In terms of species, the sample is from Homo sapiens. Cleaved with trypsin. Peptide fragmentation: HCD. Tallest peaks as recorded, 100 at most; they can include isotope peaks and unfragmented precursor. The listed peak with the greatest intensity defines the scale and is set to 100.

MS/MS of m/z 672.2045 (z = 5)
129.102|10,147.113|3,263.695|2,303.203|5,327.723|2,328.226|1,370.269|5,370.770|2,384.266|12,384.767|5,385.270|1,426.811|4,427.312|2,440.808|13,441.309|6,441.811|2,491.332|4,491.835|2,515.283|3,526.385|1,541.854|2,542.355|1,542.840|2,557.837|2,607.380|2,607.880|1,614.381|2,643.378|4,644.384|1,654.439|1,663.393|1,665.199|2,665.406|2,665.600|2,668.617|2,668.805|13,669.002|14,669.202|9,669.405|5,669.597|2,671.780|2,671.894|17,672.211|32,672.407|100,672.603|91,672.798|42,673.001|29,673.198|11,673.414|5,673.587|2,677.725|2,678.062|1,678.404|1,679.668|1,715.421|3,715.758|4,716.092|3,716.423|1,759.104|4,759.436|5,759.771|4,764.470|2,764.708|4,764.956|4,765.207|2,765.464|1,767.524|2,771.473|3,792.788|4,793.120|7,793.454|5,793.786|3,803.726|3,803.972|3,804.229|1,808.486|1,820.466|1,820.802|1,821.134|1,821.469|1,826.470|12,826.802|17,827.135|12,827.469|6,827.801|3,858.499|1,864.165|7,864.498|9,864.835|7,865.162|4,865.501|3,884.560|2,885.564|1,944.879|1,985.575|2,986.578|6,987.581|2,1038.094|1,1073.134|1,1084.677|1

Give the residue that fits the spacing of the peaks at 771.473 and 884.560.
The gap comes to 113.087. The residue that fits is leucine or isoleucine (L/I), residue mass 113.084.

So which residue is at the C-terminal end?
K = lysine.

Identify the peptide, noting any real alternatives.
RKLKGAILTTMLATRNFSAAKSLLKKPDGVK (99%)

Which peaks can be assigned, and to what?
826.802 y23 3+ 13C, 669.002 precursor-NH3 5+ 13C, 440.808 b8 2+, 668.805 precursor-NH3 5+, 827.135 y23 3+ 13C2, 384.266 b7 2+, 826.470 y23 3+, 129.102 y1-H2O, 864.498 y24 3+ 13C, 669.202 precursor-NH3 5+ 13C2, 793.120 y22 3+ 13C, 864.165 y24 3+, 864.835 y24 3+ 13C2, 441.309 b8 2+ 13C, 827.469 y23 3+ 13C3, 303.203 y3, 384.767 b7 2+ 13C, 669.405 y13-NH3 2+, 793.454 y22 3+ 13C2, 759.436 y21 3+ 13C, 491.332 b9 2+, 792.788 y22 3+, 715.758 y20 3+ 13C, 643.378 y6, 759.104 y21 3+, 759.771 y21 3+ 13C2, 865.162 y24 3+ 13C3, 715.421 y20 3+, 771.473 y7, 793.786 y22 3+ 13C3, 716.092 y20 3+ 13C2, 515.283 y5, 147.113 y1, 327.723 b6 2+, 491.835 b9 2+ 13C, 607.380 b11 2+, 541.854 b10 2+, 767.524 b7, 677.725 y19 3+, 441.811 b8 2+ 13C2, 263.695 b4 2+, 884.560 y8, 542.840 y10 2+, 526.385 b4, 1073.134 b20 2+, 678.062 y19 3+ 13C, 885.564 y8 13C, 1084.677 y10, 542.355 b10 2+ 13C, 716.423 y20 3+ 13C3, 385.270 b7 2+ 13C2, 654.439 b6, 607.880 b11 2+ 13C, 328.226 ILT internal, 644.384 y6 13C

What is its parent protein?
Calcium/calmodulin-dependent protein kinase type II subunit delta (CAMK2D, Q13557), residues 298 to 328.

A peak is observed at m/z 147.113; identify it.
The ion observed at m/z 147.113 is y1. It represents the last residue (K), charge 1+.

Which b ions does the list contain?
b4, b6, b7, b8, b9, b10, b11 and b20.